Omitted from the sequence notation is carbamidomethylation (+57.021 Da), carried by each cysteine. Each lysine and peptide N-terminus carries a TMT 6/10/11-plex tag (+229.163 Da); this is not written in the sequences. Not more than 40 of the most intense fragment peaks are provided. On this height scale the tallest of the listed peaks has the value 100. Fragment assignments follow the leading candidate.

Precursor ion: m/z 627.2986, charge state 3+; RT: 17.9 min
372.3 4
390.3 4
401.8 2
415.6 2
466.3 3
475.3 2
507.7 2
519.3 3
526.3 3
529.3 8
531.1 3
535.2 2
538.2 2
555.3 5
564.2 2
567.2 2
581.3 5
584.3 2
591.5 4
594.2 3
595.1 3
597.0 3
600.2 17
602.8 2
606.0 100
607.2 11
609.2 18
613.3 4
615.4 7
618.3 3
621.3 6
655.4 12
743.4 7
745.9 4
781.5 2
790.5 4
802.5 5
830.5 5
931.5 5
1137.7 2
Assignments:
mz,ion
390.3,y4
519.3,y5 +E
743.4,y7 +HS
830.5,y8 +S
466.3,y9²⁺ +T
613.3,y11²⁺ +FM[Oxidation]
790.5,y14²⁺ +PQE
526.3,b3 +APQ
655.4,b4 +E
802.5,b5 +F
1137.7,b8 +M[Oxidation]TS
745.9,b11²⁺ +HSE
Leading candidate: APQEFM[Oxidation]TSHSEAGSR
Est. probability: 99%
PTMs: oxidation on M6; Precursor error: +0.3 ppm; Share of listed intensity explained: 19%; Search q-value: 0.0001; From protein: ADP-dependent glucokinase (ADPGK, Q9BRR6); Protein positions: 429-443; Observed mass: 1878.874 Da; Residues the ladder does not order: P2-Q3, H9-S10, A12-R15

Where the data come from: The biological source of the sample is Homo sapiens. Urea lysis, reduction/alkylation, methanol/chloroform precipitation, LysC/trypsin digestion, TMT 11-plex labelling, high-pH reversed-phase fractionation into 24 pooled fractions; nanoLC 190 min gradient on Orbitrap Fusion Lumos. Sample conditions: run type: fraction series; strain: Jurkat; material: cells; health: T-cell acute lymphoblastic leukemia cell line; time: 4 hours; tmt channels: vehicle (DMSO) x3, ALV1 1 µM, ALV2 1 µM; fraction: 11. The digest was prepared with trypsin. Precursors were fragmented using CID; instrument: Orbitrap Fusion Lumos. Low-resolution MS/MS; allow 0.5 m/z on fragment masses.